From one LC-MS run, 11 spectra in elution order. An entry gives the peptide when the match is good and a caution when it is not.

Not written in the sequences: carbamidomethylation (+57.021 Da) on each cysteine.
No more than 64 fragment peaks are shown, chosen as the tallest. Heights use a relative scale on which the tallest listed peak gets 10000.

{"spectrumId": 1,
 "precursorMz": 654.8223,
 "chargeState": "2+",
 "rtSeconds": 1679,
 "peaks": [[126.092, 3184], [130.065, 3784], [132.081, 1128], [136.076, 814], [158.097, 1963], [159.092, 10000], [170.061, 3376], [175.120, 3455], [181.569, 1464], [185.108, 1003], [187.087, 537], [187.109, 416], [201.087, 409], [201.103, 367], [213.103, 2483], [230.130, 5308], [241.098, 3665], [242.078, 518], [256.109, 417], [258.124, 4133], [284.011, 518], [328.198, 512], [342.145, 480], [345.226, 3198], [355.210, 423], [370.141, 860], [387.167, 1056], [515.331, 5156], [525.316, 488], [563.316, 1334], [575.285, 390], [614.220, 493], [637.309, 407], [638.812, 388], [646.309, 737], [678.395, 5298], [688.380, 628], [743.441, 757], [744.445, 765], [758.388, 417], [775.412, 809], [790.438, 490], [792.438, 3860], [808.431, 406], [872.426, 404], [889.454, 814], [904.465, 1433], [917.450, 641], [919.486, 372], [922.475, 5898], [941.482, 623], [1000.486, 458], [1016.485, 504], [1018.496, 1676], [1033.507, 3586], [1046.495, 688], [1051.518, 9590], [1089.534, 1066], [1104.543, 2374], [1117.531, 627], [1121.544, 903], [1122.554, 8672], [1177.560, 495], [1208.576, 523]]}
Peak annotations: 175.120 (y1 +R), 808.431 (y5), 922.475 (y6 +N), 1051.518 (y7 +E), 1122.554 (y8 +A), 258.124 (b2 +WA), 387.167 (b3 +E), 1033.507 (y7-H2O), 1104.543 (y8-H2O), 230.130 (a2), 646.309 (p-NH3^2+), 201.087 (int. AE), 136.076 (immonium Y), 159.092 (immonium W)
ID: WAENNYKK[Succinyl]R [0.50]; WAENNYK[Succinyl]KR [0.40]
Protein: Small ribosomal subunit protein uS12A (RPS23A, P0CX29)

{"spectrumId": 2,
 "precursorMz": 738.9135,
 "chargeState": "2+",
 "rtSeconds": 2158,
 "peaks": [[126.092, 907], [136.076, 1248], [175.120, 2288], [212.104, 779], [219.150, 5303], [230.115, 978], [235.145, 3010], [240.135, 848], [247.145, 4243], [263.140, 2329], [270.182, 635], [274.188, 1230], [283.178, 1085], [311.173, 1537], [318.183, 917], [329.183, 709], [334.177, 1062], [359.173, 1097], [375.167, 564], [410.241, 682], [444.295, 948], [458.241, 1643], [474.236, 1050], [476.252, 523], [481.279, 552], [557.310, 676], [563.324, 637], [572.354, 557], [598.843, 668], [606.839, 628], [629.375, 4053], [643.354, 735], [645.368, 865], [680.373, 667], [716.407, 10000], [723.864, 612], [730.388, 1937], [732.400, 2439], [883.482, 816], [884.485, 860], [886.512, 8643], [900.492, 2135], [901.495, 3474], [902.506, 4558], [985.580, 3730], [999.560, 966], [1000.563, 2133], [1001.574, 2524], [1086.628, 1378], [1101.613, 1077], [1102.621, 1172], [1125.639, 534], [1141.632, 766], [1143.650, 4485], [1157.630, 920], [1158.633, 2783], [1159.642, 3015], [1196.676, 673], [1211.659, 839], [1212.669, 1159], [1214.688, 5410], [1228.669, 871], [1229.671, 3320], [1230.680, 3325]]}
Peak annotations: 175.120 (y1 +R), 274.188 (y2 +V), 902.506 (y7), 1001.574 (y8 +V), 1102.621 (y9 +T), 1159.642 (y10 +G), 1230.680 (y11 +A), 247.145 (b2 +VF), 318.183 (b3 +A), 476.252 (b5 +GT), 1141.632 (y10-H2O), 1212.669 (y11-H2O), 606.839 (y11-H2O^2+), 680.373 (y12-H2O^2+), 458.241 (b5-H2O), 557.310 (b6-H2O), 219.150 (a2), 212.104 (int. AGT-H2O), 230.115 (int. AGT), 329.183 (int. AGTV)
ID: VFAGTVKSGQK[Succinyl]VR [0.70]; VFAGTVK[Succinyl]SGQKVR [0.15]
Protein: Elongation factor 2 (EFT1, P32324)

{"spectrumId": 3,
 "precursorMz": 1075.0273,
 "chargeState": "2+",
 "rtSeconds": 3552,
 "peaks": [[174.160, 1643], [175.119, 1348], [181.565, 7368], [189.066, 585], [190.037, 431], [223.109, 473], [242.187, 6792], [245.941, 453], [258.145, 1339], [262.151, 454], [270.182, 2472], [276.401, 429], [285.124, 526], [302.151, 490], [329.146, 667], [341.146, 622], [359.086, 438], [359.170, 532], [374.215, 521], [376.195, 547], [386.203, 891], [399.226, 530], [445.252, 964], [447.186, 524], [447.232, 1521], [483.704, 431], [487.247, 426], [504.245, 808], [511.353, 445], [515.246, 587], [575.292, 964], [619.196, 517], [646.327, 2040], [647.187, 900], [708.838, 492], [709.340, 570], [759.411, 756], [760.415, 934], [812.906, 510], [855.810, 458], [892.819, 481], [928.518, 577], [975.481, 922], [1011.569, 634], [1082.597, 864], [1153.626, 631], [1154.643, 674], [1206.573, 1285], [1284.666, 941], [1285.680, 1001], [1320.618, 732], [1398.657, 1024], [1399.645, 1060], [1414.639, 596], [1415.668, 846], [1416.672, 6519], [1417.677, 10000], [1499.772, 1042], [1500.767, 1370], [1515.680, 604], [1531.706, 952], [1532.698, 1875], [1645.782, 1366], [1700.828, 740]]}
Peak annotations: 175.119 (y1 +R), 374.215 (y3 +AQ), 445.252 (y4 +A), 928.518 (y8), 258.145 (b2 +SK[Acetyl]), 386.203 (b3 +Q), 515.246 (b4 +E), 1284.666 (y12-CH4SO), 1499.772 (y14-CH4SO), 1285.680 (y12-CH4SO M+1), 1500.767 (y14-CH4SO M+1)
ID: SK[Acetyl]QEASQM[Oxidation]AAMAEK[Acetyl]LAAQR [0.25]; SK[Acetyl]QEASQMAAM[Oxidation]AEK[Acetyl]LAAQR [0.10]; anything else [0.65]

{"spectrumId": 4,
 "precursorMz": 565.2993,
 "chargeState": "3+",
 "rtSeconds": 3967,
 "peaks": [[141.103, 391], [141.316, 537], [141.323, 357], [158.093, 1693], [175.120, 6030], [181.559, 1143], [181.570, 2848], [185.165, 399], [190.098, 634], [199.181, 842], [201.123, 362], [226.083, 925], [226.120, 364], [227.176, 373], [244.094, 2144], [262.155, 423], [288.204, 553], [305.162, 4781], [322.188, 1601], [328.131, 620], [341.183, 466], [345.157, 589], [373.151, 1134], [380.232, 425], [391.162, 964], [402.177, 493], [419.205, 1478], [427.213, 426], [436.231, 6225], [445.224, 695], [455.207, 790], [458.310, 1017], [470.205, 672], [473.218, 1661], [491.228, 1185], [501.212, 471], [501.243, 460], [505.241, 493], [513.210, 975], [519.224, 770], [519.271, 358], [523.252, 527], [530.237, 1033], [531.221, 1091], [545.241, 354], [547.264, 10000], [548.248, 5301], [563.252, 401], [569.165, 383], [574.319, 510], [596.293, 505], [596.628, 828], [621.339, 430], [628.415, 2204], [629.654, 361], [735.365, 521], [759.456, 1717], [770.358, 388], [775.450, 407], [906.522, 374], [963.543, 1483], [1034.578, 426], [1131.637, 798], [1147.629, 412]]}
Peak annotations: 175.120 (y1 +R), 288.204 (y2 +L), 458.310 (y3 +K[Acetyl]), 628.415 (y4 +K[Acetyl]), 759.456 (y5 +M), 380.232 (y5^2+), 906.522 (y6 +F), 963.543 (y7 +G), 1034.578 (y8 +A), 1131.637 (y9 +P), 563.252 (b5), 158.093 (y1-NH3), 545.241 (b5-H2O), 770.358 (b8-H2O), 226.120 (int. PAG)
ID: GM[Oxidation]TSK[Acetyl]PAGFMK[Acetyl]K[Acetyl]LR [0.40]; anything else [0.60]

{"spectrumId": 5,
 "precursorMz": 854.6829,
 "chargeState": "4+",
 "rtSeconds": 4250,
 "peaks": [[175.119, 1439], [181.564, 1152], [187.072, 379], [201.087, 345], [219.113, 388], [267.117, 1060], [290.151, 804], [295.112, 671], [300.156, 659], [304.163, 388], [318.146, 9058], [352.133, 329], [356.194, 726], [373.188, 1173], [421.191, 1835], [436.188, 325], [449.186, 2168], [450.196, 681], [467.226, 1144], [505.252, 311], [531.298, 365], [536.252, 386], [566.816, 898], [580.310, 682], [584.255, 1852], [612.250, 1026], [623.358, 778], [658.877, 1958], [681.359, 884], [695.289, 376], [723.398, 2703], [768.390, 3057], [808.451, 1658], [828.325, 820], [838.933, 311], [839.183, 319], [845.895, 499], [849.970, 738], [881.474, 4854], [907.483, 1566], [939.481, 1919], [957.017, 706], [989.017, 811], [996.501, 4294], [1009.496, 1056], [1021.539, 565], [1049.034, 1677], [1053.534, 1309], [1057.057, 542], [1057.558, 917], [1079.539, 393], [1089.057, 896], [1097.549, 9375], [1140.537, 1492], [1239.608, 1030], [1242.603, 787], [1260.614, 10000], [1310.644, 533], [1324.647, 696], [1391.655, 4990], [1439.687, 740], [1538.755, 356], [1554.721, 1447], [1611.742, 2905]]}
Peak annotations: 175.119 (y1 +R), 531.298 (y9^2+), 566.816 (y10^2+ +A), 623.358 (y11^2+ +L), 658.877 (y12^2+ +A), 723.398 (y13^2+ +E), 808.451 (y14^2+ +K[Acetyl]), 939.481 (y16^2+ +DM[Oxidation]), 989.017 (y17^2+ +V), 1053.534 (y18^2+ +E), 1089.057 (y19^2+ +A), 187.072 (b2 +GE), 300.156 (b3 +L), 1009.496 (b9), 505.252 (b9^2+), 1140.537 (b10 +M), 1239.608 (b11 +V), 1310.644 (b12 +A), 1439.687 (b13 +E), 1538.755 (b14 +V), 907.483 (y16-CH4SO^2+), 957.017 (y17-CH4SO^2+), 1021.539 (y18-CH4SO^2+), 1057.057 (y19-CH4SO^2+), 1057.558 (y19-CH4SO^2+ M+1)
ID: GELVESHSK[Acetyl]MVAEVDM[Oxidation]K[Acetyl]EALASGQFRPLTR [0.90]
Calculated mass: 3414.6912 Da
Bonds covered: 15 of 29
Protein: Elongation factor 3A (YEF3, P16521)

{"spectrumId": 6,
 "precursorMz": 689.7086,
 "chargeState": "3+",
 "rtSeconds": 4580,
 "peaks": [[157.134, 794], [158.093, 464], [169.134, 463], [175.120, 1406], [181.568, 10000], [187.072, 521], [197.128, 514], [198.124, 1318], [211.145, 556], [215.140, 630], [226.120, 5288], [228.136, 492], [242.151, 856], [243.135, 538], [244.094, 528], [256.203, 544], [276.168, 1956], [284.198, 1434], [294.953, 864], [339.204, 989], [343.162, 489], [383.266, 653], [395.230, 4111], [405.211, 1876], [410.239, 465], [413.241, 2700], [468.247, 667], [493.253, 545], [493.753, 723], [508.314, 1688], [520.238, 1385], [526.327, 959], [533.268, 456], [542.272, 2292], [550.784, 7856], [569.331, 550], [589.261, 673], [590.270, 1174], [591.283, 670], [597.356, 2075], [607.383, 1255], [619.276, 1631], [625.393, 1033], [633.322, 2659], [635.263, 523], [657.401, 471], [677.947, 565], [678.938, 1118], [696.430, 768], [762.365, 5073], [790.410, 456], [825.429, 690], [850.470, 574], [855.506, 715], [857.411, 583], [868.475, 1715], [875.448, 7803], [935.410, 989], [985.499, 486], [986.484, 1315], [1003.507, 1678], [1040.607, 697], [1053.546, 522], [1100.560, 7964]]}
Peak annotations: 175.120 (y1 +R), 276.168 (y2 +T), 405.211 (y3 +E), 520.238 (y4 +D), 633.322 (y5 +I), 762.365 (y6 +E), 875.448 (y7 +L), 1003.507 (y8 +Q), 1100.560 (y9 +P), 550.784 (y9^2+), 243.135 (b2 +EL), 413.241 (b3 +K[Acetyl]), 526.327 (b4 +L), 625.393 (b5 +V), 696.430 (b6 +A), 868.475 (b8 +N[Deamidated]G), 158.093 (y1-NH3), 985.499 (y8-H2O), 986.484 (y8-NH3), 493.253 (y8-H2O^2+), 542.272 (y9-NH3^2+), 395.230 (b3-H2O), 508.314 (b4-H2O), 607.383 (b5-H2O), 850.470 (b8-H2O), 215.140 (a2), 169.134 (int. VP-CO), 187.072 (int. AN[Deamidated]), 197.128 (int. VP), 198.124 (int. PQ-CO), 226.120 (int. PQ), 242.151 (int. QL), 244.094 (int. AN[Deamidated]G), 256.203 (int. LK[Acetyl]-CO), 284.198 (int. LK[Acetyl]), 339.204 (int. PQL), 343.162 (int. VAN[Deamidated]G), 383.266 (int. K[Acetyl]LV), 468.247 (int. PQLE)
ID: ELK[Acetyl]LVAN[Deamidated]GVPQLEIDETR [0.90]
Calculated mass: 2066.0896 Da
Bonds covered: 15 of 17
Protein: Arginine biosynthesis bifunctional protein ArgJ, mitochondrial (ARG7, Q04728)

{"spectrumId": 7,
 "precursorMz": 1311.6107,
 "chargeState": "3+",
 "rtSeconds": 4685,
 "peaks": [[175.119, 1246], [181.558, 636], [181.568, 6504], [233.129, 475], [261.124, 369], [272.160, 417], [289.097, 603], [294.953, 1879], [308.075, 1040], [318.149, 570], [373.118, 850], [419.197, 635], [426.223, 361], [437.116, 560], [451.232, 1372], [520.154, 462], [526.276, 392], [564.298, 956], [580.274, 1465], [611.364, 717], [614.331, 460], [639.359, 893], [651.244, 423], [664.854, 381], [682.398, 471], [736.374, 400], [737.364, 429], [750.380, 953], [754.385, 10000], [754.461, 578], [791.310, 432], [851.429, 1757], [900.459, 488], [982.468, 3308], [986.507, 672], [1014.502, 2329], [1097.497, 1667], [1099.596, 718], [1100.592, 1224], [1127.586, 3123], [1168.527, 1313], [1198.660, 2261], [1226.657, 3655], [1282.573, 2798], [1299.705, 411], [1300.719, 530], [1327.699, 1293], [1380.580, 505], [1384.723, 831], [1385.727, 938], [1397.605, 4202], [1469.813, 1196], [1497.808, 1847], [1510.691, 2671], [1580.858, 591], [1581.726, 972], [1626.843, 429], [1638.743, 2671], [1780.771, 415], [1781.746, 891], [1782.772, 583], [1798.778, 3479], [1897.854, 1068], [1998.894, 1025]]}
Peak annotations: 175.119 (y1 +R), 451.232 (y3 +FE), 580.274 (y4 +E), 750.380 (y5 +K[Acetyl]), 982.468 (y7 +MT), 1097.497 (y8 +D), 1168.527 (y9 +A), 1282.573 (y10 +N), 1397.605 (y11 +D), 1510.691 (y12 +I), 1581.726 (y13 +A), 1638.743 (y14 +G), 1798.778 (y15 +C), 1897.854 (y16 +V), 1998.894 (y17 +T), 526.276 (b5), 639.359 (b6 +I), 754.385 (b7 +D), 426.223 (b8^2+ +P), 1014.502 (b9 +Y), 1127.586 (b10 +L), 564.298 (b10^2+), 1226.657 (b11 +V), 1327.699 (b12 +T), 1384.723 (b13 +G), 1497.808 (b14 +I), 1380.580 (y11-NH3), 1780.771 (y15-H2O), 1781.746 (y15-NH3), 736.374 (b7-H2O), 737.364 (b7-NH3), 1626.843 (b15-H2O), 611.364 (a6), 986.507 (a9), 1099.596 (a10), 1198.660 (a11), 1299.705 (a12), 1469.813 (a14), 233.129 (int. PY-CO), 261.124 (int. PY), 272.160 (int. TK[Acetyl]), 289.097 (int. CGA), 308.075 (int. M[Oxidation]C), 318.149 (int. GIM[Oxidation]), 419.197 (int. TGIM[Oxidation]), 437.116 (int. M[Oxidation]CE), 1100.592 (a10 M+1), 1300.719 (a12 M+1), 1385.727 (b13 M+1)
ID: RPASNIDPYLVTGIM[Oxidation]CETVCGAIDNADMTK[Acetyl]EFER at M+1 [0.99]
Calculated mass: 3930.7896 Da
Bonds covered: 25 of 33
Protein: Glutamine synthetase (GLN1, P32288)

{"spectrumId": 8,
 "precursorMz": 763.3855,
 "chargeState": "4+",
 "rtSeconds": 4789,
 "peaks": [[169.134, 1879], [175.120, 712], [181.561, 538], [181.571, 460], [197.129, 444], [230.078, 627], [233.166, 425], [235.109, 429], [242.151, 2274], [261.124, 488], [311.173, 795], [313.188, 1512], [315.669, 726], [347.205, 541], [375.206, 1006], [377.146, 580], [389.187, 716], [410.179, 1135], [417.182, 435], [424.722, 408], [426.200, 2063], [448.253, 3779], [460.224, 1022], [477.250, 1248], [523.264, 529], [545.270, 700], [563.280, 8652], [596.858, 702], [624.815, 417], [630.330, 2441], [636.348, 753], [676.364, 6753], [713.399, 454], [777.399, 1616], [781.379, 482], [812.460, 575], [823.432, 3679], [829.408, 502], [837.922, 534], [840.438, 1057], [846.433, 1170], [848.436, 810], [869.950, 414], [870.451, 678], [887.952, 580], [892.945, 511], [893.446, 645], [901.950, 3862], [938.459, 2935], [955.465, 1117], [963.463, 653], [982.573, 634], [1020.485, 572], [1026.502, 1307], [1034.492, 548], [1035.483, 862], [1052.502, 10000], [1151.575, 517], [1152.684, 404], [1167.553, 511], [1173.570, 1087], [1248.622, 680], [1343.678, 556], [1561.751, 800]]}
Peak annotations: 175.120 (y1 +R), 347.205 (y3 +AT), 448.253 (y4 +T), 563.280 (y5 +D), 676.364 (y6 +I), 823.432 (y7 +F), 938.459 (y8 +D), 1052.502 (y9 +N), 1151.575 (y10 +V), 1248.622 (y11 +P), 624.815 (y11^2+), 829.408 (y15^2+), 242.151 (b2 +[Acetyl]-AK), 313.188 (b3 +A), 460.224 (b4 +M[Oxidation]), 630.330 (b5 +K[Acetyl]), 315.669 (b5^2+), 777.399 (b6 +F), 848.436 (b7 +A), 424.722 (b7^2+), 963.463 (b8 +D), 1020.485 (b9 +G), 1167.553 (b10 +F), 837.922 (b15^2+), 901.950 (b16^2+ +Q), 545.270 (y5-H2O), 1034.492 (y9-H2O), 1035.483 (y9-NH3), 713.399 (b6-CH4SO), 892.945 (b16-H2O^2+), 893.446 (b16-NH3^2+), 169.134 (int. PV-CO), 197.129 (int. PV), 230.078 (int. ND), 311.173 (int. PVN), 377.146 (int. NDF), 389.187 (int. AM[Oxidation]K[Acetyl]), 410.179 (int. HSGQ), 426.200 (int. PVND)
ID: [Acetyl]-AKAM[Oxidation]K[Acetyl]FADGFLIHSGQPVNDFIDTATR [0.45]; AK[Acetyl]AM[Oxidation]K[Acetyl]FADGFLIHSGQPVNDFIDTATR [0.15]; anything else [0.40]

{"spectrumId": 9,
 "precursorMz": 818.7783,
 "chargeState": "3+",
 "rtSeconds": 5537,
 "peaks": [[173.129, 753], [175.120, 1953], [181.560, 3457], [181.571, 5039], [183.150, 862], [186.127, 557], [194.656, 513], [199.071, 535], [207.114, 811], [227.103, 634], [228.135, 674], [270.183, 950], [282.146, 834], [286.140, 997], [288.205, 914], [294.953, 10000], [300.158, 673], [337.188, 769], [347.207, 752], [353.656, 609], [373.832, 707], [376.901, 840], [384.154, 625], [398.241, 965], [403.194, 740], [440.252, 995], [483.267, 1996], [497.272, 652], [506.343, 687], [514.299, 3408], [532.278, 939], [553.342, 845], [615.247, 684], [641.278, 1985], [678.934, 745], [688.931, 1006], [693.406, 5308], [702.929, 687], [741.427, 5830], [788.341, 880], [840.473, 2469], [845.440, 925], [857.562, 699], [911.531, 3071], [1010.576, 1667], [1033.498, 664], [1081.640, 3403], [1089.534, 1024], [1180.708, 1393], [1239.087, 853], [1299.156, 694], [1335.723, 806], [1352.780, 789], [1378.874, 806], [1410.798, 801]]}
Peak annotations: 175.120 (y1 +R), 288.205 (y2 +L), 514.299 (y4 +PE), 741.427 (y6 +GK[Acetyl]), 911.531 (y7 +K[Acetyl]), 1081.640 (y8 +K[Acetyl]), 1180.708 (y9 +V), 440.252 (b5), 497.272 (y4-NH3), 183.150 (a2), 286.140 (int. LGD), 398.241 (int. K[Acetyl]K[Acetyl]G)
ID: LPAASLGDMVM[Oxidation]ATVK[Acetyl]K[Acetyl]GK[Acetyl]PELR [0.20]; LPAASLGDM[Oxidation]VMATVK[Acetyl]K[Acetyl]GK[Acetyl]PELR [0.15]; anything else [0.65]

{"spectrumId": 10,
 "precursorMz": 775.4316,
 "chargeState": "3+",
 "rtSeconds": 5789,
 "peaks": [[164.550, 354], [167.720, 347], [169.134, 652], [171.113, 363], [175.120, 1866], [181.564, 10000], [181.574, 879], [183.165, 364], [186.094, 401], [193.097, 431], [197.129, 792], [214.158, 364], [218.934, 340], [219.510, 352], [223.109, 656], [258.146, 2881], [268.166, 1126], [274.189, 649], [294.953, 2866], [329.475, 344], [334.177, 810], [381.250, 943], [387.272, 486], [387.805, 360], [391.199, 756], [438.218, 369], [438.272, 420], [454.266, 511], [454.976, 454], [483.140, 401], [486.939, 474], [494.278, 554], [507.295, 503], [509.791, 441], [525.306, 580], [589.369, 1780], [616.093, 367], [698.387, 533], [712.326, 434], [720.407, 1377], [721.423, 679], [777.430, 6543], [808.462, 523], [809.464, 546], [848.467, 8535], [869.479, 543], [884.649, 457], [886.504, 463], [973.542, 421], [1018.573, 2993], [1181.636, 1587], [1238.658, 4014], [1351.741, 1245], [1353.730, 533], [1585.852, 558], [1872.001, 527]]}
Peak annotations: 175.120 (y1 +R), 274.189 (y2 +V), 387.272 (y3 +I), 589.369 (y5 +TT), 720.407 (y6 +M), 777.430 (y7 +G), 848.467 (y8 +A), 1018.573 (y9 +K[Acetyl]), 509.791 (y9^2+), 1181.636 (y10 +Y), 1238.658 (y11 +G), 1351.741 (y12 +L), 1585.852 (y14 +SF), 258.146 (b2 +SK[Acetyl]), 454.266 (b4 +PV), 525.306 (b5 +A), 973.542 (b9), 507.295 (b5-H2O), 721.423 (b7-H2O), 808.462 (b8-H2O), 169.134 (int. PV-CO), 171.113 (int. VA), 197.129 (int. PV), 268.166 (int. K[Acetyl]P), 334.177 (int. YK[Acetyl]), 381.250 (int. PVAL), 391.199 (int. GYK[Acetyl]), 438.272 (int. K[Acetyl]PVA), 809.464 (b8-H2O M+1)
ID: SK[Acetyl]PVALTSFLGYK[Acetyl]AGMTTIVR [0.90]
Calculated mass: 2323.2610 Da
Bonds covered: 15 of 20
Protein: Large ribosomal subunit protein uL3 (RPL3, P14126)

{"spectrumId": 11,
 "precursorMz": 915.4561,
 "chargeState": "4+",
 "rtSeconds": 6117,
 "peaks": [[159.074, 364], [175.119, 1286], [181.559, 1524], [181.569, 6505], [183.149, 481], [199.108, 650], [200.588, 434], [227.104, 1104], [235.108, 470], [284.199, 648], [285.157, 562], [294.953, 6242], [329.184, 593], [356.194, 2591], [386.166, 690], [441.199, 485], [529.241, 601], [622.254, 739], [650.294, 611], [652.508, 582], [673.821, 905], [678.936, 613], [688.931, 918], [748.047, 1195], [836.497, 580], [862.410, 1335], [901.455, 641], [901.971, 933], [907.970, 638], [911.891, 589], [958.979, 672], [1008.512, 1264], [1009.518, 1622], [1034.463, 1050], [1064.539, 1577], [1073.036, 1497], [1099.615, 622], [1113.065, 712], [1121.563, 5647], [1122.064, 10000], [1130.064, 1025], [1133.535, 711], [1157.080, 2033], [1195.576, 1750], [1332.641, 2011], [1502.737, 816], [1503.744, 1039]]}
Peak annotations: 175.119 (y1 +R), 1064.539 (y8), 1195.576 (y9 +M), 1332.641 (y10 +H), 1502.737 (y11 +K[Acetyl]), 901.455 (y14^2+ +SVL), 958.979 (y15^2+ +D), 1008.512 (y16^2+ +V), 1073.036 (y17^2+ +E), 1121.563 (y18^2+ +P), 748.047 (y18^3+), 1157.080 (y19^2+ +A), 356.194 (b3 +ANK[Acetyl]), 862.410 (b7), 1034.463 (b9 +DG), 1133.535 (b10 +V), 673.821 (b12^2+ +NV), 1113.065 (y18-NH3^2+), 285.157 (int. NVA), 386.166 (int. DGVN), 441.199 (int. PEVD), 529.241 (int. NK[Acetyl]PM[Oxidation]), 622.254 (int. PM[Oxidation]YVD), 1122.064 (y18^2+ M+1), 1503.744 (y11 M+1)
ID: ANK[Acetyl]PM[Oxidation]YVDGVNVAPEVDSVLK[Acetyl]HMK[Acetyl]EFSEQVR [0.75]; anything else [0.25]

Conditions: Organism(s): Saccharomyces cerevisiae. The sample: material: cells; medium: medium lacking leucine and uracil. Proteolytic enzyme: trypsin. Spectra were acquired by HCD fragmentation; the instrument was Orbitrap Eclipse.